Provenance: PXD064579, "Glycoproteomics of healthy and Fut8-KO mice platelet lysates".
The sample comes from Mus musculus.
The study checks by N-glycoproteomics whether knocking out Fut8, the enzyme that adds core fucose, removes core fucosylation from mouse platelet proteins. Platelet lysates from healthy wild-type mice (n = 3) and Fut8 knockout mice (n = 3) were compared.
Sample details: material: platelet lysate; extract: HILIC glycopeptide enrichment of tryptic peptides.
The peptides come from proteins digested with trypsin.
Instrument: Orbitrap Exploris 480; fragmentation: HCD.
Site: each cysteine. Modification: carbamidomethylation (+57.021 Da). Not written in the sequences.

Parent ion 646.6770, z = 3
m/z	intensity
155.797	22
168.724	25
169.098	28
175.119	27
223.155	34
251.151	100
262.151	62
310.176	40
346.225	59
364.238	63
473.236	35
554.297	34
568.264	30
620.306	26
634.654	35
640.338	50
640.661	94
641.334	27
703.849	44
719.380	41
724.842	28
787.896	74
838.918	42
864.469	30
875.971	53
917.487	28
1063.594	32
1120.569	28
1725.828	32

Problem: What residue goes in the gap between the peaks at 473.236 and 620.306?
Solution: The gap equals 147.070 and corresponds to phenylalanine (F), which has a residue mass of 147.068.

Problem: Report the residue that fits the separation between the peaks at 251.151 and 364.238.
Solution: The spacing comes out at 113.087. That corresponds to leucine or isoleucine (L/I), residue mass 113.084.

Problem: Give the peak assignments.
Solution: 310.18 = y2 +YK, 473.24 = y3 +Y, 620.31 = y4 +F, 719.38 = y5 +V, 1120.57 = y9, 703.85 = y12^2+ +ANT, 787.90 = y14^2+ +PA, 251.15 = b2 +HL, 364.24 = b3 +I, 917.49 = y7-17, 346.23 = b3-18, 223.16 = a2, 640.66 = precursor-18^3+, 169.10 = int(PA)

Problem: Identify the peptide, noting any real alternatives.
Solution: HLIPAANTGESKVFYYK
Match confidence: 99%